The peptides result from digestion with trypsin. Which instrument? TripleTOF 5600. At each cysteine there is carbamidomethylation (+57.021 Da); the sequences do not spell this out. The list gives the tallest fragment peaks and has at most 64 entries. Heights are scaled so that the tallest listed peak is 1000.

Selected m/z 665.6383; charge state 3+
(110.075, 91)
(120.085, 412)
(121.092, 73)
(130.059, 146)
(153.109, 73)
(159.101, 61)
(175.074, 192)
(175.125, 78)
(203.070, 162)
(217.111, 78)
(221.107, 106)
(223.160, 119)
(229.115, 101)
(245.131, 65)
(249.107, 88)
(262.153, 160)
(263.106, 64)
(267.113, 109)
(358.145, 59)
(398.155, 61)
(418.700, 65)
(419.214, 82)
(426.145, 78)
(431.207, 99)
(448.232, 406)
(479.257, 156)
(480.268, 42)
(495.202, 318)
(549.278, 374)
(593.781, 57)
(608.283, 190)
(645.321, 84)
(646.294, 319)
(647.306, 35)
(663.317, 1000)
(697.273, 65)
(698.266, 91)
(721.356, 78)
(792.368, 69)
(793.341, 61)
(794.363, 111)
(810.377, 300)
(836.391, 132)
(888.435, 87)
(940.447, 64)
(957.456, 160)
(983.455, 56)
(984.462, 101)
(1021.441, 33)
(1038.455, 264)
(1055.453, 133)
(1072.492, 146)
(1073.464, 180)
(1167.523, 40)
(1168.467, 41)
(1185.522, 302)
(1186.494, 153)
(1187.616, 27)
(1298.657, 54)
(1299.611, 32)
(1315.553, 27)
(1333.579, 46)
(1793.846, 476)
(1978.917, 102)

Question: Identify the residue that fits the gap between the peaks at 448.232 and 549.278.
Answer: The gap comes to 101.046. The residue that fits is threonine (T), residue mass 101.048.

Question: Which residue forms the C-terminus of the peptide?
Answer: Arginine, written R.

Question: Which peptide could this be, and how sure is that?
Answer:
- DSPMEHILDFFNTWSR - 0.99

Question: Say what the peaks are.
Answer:
663.317: y5
448.232: y3
549.278: y4
646.294: y5-NH3
495.202: int PMEH
1185.522: b10
810.377: y6
1038.455: b9
175.074: a2
203.070: b2
957.456: y7
262.153: y2
1072.492: y8
1055.453: y8-NH3
431.207: y3-NH3
645.321: y5-H2O
792.368: y6-H2O
697.273: b6
263.106: int DF
940.447: y15²⁺
358.145: int PME
1298.657: y10
1167.523: b10-H2O